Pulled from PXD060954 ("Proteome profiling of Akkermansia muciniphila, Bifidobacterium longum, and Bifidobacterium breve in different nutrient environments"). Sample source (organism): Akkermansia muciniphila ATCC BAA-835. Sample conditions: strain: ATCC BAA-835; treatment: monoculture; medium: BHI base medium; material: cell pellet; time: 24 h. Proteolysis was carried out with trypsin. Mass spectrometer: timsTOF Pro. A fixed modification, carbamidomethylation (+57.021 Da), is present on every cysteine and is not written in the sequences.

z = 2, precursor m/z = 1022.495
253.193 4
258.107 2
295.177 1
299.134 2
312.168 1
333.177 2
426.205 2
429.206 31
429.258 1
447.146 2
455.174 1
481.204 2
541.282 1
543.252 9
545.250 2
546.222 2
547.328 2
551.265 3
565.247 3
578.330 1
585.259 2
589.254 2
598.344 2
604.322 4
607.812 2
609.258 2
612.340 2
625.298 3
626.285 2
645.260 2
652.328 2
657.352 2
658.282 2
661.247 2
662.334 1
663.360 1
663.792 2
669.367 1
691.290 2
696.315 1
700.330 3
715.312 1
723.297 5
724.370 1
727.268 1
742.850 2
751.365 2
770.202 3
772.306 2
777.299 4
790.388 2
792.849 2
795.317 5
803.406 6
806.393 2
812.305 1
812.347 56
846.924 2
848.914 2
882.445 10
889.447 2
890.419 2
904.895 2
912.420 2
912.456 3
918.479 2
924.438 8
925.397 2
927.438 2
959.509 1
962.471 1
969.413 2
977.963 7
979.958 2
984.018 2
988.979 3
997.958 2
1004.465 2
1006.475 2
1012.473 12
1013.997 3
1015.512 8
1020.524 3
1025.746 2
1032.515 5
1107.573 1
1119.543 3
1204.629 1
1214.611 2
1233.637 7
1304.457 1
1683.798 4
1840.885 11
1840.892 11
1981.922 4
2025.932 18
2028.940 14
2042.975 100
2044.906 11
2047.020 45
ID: AMLKPDFSAASLPGDNPGANA
Probability correct: 99%
Modifications: none; Chemical formula: C88H138N24O30S; Share of listed intensity explained: 31%; Backbone bonds with an ion: 10 of 20; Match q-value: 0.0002; From protein: Redoxin domain protein (Amuc_0260, B2UMF4); Position in protein: 181-201; Species: Akkermansia muciniphila; Neutral mass: 2042.975 Da; Specificity: one end was not made by the enzyme; Order not fixed by the main ion series: A1-F7, S8-A10, P17-A19
Peaks accounted for:
- 258.11: y3-NH3
- 429.21: y5
- 481.20: internal-PGDNP
- 543.25: y6
- 551.27: b11-H2O^2+
- 607.81: b12-H2O^2+
- 658.28: y7
- 715.31: y8
- 742.85: b15-NH3^2+
- 751.37: b15^2+
- 795.32: y9-NH3
- 803.41: b7
- 812.35: y9
- 912.42: b19-NH3^2+
- 912.46: y19-H2O^2+
- 977.96: b20^2+
- 1012.47: y11
- 1014.00: precursor-NH3^2+
- 1032.52: b10
- 1119.54: b11
- 1214.61: b12-H2O
- 1840.89: b19